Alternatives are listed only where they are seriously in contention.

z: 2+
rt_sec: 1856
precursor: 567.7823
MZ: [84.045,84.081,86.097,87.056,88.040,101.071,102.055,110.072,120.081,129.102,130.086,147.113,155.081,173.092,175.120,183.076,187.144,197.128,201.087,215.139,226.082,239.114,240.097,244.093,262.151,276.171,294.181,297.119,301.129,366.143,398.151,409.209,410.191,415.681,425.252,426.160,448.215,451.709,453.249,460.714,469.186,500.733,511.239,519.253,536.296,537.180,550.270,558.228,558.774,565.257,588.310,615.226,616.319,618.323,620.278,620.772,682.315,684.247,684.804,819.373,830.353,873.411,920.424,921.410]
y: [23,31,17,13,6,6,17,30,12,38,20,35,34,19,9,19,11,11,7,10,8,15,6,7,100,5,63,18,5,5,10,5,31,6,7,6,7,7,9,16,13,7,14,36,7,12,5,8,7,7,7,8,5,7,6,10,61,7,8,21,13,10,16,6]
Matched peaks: {"y1+ +R": 175.120, "y2+ +S": 262.151, "y4+ +AD": 448.215, "y5+ +A": 519.253, "y6+ +Y": 682.315, "y7+ +H": 819.373, "y7++": 410.191, "y8+ +T": 920.424, "y8++": 460.714, "y9++ +T": 511.239, "b2+ +LT": 215.139, "b4+ +TH": 453.249, "b8+": 873.411, "y8-H2O++": 451.709, "b2-H2O+": 197.128, "a2+": 187.144, "a4+": 425.252, "prec-H2O++": 558.774, "int. TH": 239.114, "int. HY": 301.129, "imm L/I": 86.097, "imm D": 88.040, "imm H": 110.072}
Sequences that fit:
- LTTHYAADSR	firm, 99%
Modified residues: none; Chemical formula: C48H75N15O17; Mass error: +3.1 ppm; Explained intensity: 45%; Bonds covered: 8 of 9; Cleavage: one end was not made by the enzyme

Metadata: Biological source: Segatella baroniae B14. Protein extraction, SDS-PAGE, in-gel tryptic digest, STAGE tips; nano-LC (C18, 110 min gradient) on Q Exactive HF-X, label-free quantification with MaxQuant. Sample conditions: strain: B14; material: cells; medium: M2-B. Digestion was done with trypsin. Fragmentation method: HCD.